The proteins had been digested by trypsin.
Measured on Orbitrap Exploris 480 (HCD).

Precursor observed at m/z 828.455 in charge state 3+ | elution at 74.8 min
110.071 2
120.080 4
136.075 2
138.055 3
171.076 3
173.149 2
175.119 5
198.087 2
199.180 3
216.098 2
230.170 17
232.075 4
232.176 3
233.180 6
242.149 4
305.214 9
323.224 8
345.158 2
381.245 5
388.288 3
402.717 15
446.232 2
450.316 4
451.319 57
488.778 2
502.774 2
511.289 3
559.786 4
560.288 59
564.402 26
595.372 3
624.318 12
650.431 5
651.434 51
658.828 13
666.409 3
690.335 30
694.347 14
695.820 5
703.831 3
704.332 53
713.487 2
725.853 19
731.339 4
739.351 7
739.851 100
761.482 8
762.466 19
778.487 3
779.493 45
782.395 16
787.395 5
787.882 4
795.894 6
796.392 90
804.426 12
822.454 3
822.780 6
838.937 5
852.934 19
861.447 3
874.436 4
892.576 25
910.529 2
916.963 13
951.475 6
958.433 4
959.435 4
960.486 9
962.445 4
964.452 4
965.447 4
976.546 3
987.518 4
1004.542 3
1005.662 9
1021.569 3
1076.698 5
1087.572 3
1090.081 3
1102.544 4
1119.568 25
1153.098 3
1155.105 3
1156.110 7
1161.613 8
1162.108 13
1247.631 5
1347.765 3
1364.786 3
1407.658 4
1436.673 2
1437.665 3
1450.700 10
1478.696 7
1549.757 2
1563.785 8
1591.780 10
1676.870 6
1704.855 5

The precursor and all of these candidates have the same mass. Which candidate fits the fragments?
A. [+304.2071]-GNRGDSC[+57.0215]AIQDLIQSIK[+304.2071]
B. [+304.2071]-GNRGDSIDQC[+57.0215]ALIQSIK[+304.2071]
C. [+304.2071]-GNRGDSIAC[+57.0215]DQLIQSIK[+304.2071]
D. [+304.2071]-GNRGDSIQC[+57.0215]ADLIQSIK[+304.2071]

B

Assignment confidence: very strong, 99%
Assignments: 198.087 internal QS-18 | 216.098 internal QS | 232.075 internal C[+57.0215]A | 242.149 internal IQ | 305.214 intact tag | 345.158 internal C[+57.0215]AL | 381.245 y4-18^2 | 402.717 b5^2 | 446.232 b6^2 | 451.319 y1 | 502.774 b7^2 | 560.288 b8^2 | 564.402 y2 | 624.318 b9^2 | 651.434 y3 | 695.820 b10-17^2 | 704.332 b10^2 | 731.339 b11-17^2 | 739.851 b11^2 | 761.482 y4-18 | 762.466 y4-17 | 779.493 y4 | 787.395 b5-17 | 787.882 b12-17^2 | 796.392 b12^2 | 804.426 b5 | 822.454 p-18^3 | 822.780 p-17^3 | 852.934 b13^2 | 874.436 b6-17 | 892.576 y5 | 916.963 b14^2 | 951.475 b15-18^2 | 960.486 b15^2 | 976.546 a7 | 987.518 b7-17 | 1004.542 b7 | 1005.662 y6 | 1076.698 y7 | 1102.544 b8-17 | 1119.568 b8 | 1247.631 b9 | 1347.765 y9-17 | 1364.786 y9 | 1407.658 b10 | 1450.700 a11 | 1478.696 b11 | 1563.785 a12 | 1591.780 b12 | 1676.870 a13 | 1704.855 b13